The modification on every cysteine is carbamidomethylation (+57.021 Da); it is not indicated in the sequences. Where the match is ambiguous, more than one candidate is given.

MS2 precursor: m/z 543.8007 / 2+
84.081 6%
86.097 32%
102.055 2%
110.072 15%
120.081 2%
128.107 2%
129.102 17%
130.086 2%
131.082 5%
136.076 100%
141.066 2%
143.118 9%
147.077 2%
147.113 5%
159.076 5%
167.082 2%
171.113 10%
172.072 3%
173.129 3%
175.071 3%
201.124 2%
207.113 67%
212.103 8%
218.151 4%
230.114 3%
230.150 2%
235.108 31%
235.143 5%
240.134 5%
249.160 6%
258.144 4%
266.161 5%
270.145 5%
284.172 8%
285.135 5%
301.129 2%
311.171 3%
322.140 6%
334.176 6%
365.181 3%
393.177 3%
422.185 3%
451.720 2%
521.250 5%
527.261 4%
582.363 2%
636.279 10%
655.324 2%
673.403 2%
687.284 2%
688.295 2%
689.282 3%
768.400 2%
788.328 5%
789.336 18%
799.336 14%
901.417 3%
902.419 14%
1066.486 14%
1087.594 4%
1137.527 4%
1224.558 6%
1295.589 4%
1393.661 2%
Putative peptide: HFIEQLTKA [strong, 90%]
PTMs: none
Chemical formula: C50H79N13O14
Calculated monoisotopic mass: 1085.5869 Da
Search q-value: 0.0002
Source protein: Thioredoxin domain-containing protein (NEMVEDRAFT_v1g79012, A7REX0)
Observed mass: 1085.587 Da
Order taken from the database: H1-F2, I3-E4, K8-A9
Explained peaks: K-NH3 immonium 84.081 | L/I immonium 86.097 | E immonium 102.055 | H immonium 110.072 | F immonium 120.081 | y2-NH3 201.124 | y2 218.151 | b2 285.135 | b4 527.261 | b5 655.324 | b6 768.400

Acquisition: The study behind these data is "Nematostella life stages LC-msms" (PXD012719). Organism: Nematostella vectensis. Peptides were produced with trypsin as the protease. The instrument used was Q Exactive. These are deconvoluted peaks, so an ion of higher charge, the precursor included, can appear at its 1+ m/z.